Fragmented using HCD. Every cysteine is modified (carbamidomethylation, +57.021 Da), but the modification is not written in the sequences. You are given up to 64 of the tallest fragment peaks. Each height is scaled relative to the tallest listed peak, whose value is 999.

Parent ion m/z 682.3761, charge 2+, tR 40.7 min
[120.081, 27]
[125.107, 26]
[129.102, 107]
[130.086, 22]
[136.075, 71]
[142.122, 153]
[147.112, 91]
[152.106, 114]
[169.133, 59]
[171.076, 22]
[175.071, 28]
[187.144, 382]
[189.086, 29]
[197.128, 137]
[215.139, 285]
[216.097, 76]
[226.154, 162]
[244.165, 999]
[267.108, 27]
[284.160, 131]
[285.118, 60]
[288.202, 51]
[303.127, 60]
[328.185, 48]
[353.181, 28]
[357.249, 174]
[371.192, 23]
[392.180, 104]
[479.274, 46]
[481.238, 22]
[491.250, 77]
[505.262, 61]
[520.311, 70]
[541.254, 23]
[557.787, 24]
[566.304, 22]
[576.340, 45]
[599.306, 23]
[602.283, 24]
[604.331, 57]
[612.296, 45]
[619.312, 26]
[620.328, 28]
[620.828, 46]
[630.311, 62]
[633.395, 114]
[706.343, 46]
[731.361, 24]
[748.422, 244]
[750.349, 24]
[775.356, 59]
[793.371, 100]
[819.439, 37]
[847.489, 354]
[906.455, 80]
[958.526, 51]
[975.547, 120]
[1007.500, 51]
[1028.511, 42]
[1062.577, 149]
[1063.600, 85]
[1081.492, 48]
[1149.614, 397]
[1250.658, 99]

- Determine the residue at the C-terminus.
  K = lysine.

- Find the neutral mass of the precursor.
  1362.738 Da, the result of (m/z minus 1.00728) times 2.

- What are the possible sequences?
  LTSSQVDLYIPK (prob. 99%)

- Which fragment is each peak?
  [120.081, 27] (unassigned)
[125.107, 26] (unassigned)
[129.102, 107] (y1-18)
[130.086, 22] (y1-17)
[136.075, 71] (immonium Y)
[142.122, 153] (unassigned)
[147.112, 91] (y1)
[152.106, 114] (unassigned)
[169.133, 59] (unassigned)
[171.076, 22] (internal TS-18)
[175.071, 28] (internal SS)
[187.144, 382] (a2)
[189.086, 29] (internal TS)
[197.128, 137] (b2-18)
[215.139, 285] (b2)
[216.097, 76] (internal SQ)
[226.154, 162] (y2-18)
[244.165, 999] (y2)
[267.108, 27] (unassigned)
[284.160, 131] (b3-18)
[285.118, 60] (internal SSQ-18)
[288.202, 51] (unassigned)
[303.127, 60] (internal SSQ)
[328.185, 48] (internal VDL)
[353.181, 28] (unassigned)
[357.249, 174] (y3)
[371.192, 23] (b4-18)
[392.180, 104] (internal DLY)
[479.274, 46] (y8-18(2+))
[481.238, 22] (unassigned)
[491.250, 77] (internal VDLY)
[505.262, 61] (internal DLYI)
[520.311, 70] (y4)
[541.254, 23] (unassigned)
[557.787, 24] (unassigned)
[566.304, 22] (y10-18(2+))
[576.340, 45] (unassigned)
[599.306, 23] (b6-17)
[602.283, 24] (unassigned)
[604.331, 57] (unassigned)
[612.296, 45] (unassigned)
[619.312, 26] (unassigned)
[620.328, 28] (unassigned)
[620.828, 46] (unassigned)
[630.311, 62] (unassigned)
[633.395, 114] (y5)
[706.343, 46] (unassigned)
[731.361, 24] (b7)
[748.422, 244] (y6)
[750.349, 24] (unassigned)
[775.356, 59] (unassigned)
[793.371, 100] (unassigned)
[819.439, 37] (unassigned)
[847.489, 354] (y7)
[906.455, 80] (unassigned)
[958.526, 51] (y8-17)
[975.547, 120] (y8)
[1007.500, 51] (b9)
[1028.511, 42] (unassigned)
[1062.577, 149] (y9)
[1063.600, 85] (unassigned)
[1081.492, 48] (unassigned)
[1149.614, 397] (y10)
[1250.658, 99] (y11)

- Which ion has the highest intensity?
  The ion at m/z 244.165 is y2, corresponding to the last 2 residues (PK), charge 1+.

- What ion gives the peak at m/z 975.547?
  The peak at m/z 975.547 is the ion y8, which here means the last 8 residues (QVDLYIPK), charge 1+.

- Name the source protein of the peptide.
  Corticosteroid-binding globulin (SERPINA6, P08185), residues 292 to 303.